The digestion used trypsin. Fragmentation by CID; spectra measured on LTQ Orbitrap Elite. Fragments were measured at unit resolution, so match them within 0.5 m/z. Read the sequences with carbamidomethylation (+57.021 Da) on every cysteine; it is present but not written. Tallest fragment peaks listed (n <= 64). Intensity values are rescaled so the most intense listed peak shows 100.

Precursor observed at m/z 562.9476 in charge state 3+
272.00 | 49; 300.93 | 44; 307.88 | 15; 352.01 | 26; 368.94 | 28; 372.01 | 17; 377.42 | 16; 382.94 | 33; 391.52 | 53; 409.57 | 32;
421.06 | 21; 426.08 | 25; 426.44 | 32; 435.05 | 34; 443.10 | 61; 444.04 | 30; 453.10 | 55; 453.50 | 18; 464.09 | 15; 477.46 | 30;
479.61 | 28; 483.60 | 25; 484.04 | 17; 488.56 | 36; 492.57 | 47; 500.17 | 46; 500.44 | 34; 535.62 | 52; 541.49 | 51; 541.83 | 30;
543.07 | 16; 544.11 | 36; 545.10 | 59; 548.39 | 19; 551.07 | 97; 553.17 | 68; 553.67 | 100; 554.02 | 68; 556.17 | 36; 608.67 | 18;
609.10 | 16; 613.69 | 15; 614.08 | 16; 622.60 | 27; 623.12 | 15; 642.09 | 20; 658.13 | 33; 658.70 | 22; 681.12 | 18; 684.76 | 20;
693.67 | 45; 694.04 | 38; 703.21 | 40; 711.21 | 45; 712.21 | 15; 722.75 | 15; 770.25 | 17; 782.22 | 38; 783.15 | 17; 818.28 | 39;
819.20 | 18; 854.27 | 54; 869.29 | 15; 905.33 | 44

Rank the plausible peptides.
GIHAFGQASDM[Oxidation]IAAGPK (very high, 99%)

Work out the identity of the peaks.
300.93 → y3
307.88 → b3
352.01 → y7(2+)
372.01 → y4
391.52 → b8(2+)
409.57 → y8(2+)
426.08 → y5-17 or b9-18(2+)
435.05 → b9(2+)
443.10 → y5
453.10 → y9(2+)
479.61 → y10-18(2+)
483.60 → b10-18(2+)
488.56 → y10(2+)
492.57 → b10(2+)
553.17 → y11(2+)
556.17 → y6
613.69 → b12-18(2+)
622.60 → b12(2+)
658.13 → b13(2+)
684.76 → b14-18(2+)
693.67 → b14(2+)
703.21 → y7
711.21 → b7
712.21 → b7+i
782.22 → b8
783.15 → b8+i
818.28 → y8
819.20 → y8+i
869.29 → b9
905.33 → y9

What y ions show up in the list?
y3, y4, y5, y6, y7, y8, y9, y10 and y11.